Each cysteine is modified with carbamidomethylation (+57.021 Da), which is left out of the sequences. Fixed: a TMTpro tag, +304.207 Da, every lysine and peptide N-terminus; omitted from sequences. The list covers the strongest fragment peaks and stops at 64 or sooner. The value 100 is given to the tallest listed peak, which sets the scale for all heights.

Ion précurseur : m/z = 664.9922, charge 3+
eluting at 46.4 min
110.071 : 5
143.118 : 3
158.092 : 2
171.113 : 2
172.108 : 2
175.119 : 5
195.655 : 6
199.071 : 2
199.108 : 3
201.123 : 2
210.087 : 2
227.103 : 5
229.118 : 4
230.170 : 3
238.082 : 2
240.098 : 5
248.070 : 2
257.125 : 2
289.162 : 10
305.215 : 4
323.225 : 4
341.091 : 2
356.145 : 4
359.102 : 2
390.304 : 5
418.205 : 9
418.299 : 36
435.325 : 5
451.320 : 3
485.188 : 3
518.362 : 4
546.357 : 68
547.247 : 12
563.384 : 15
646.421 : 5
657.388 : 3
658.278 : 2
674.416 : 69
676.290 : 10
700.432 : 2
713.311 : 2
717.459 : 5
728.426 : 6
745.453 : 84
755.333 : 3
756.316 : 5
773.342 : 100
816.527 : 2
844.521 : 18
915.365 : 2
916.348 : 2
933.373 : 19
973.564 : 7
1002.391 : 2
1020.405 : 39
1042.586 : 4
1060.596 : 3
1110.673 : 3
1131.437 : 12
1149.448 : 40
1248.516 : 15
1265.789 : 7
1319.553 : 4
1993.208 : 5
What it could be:
1. IQQAVESCPEEEGGR (confidence 0.99)
Molecular formula: C75[13C]7H134N22[15N]2O31S; Calculated mass: 1991.9543 Da; Error: +0.2 ppm; Intensity explained: 90%; Backbone bonds with an ion: 13 of 14; Taxon: Rattus norvegicus
Marked peaks:
* 143.118 = int. AV-CO
* 158.092 = y1-NH3
* 171.113 = int. AV
* 175.119 = y1
* 199.108 = int. PE-CO
* 201.123 = int. VE-CO
* 227.103 = int. PE
* 229.118 = int. VE
* 248.070 = int. SC
* 257.125 = int. QQ
* 289.162 = y3
* 305.215 = whole tag
* 356.145 = int. PEE
* 390.304 = a1
* 418.205 = y4
* 418.299 = b1
* 485.188 = int. PEEE
* 518.362 = a2
* 546.357 = b2
* 547.247 = y5
* 646.421 = a3
* 657.388 = b3-NH3
* 658.278 = y6-H2O
* 674.416 = b3
* 676.290 = y6
* 717.459 = a4
* 728.426 = b4-NH3
* 745.453 = b4
* 755.333 = y7-H2O
* 756.316 = y7-NH3
* 773.342 = y7
* 816.527 = a5
* 844.521 = b5
* 915.365 = y8-H2O
* 916.348 = y8-NH3
* 933.373 = y8
* 973.564 = b6
* 1002.391 = y9-H2O
* 1020.405 = y9
* 1042.586 = b7-H2O
* 1060.596 = b7
* 1131.437 = y10-H2O
* 1149.448 = y10
* 1248.516 = y11
* 1319.553 = y12

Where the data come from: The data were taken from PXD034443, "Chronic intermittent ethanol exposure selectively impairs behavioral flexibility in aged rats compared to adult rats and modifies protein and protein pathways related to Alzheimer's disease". Biological source: Rattus norvegicus. Sample conditions: material: hippocampus; time: young adult (8 weeks old at start); tmt mix: ethanol gavage and water gavage rats; fraction: 11. Digest: trypsin. Recorded on Q Exactive HF.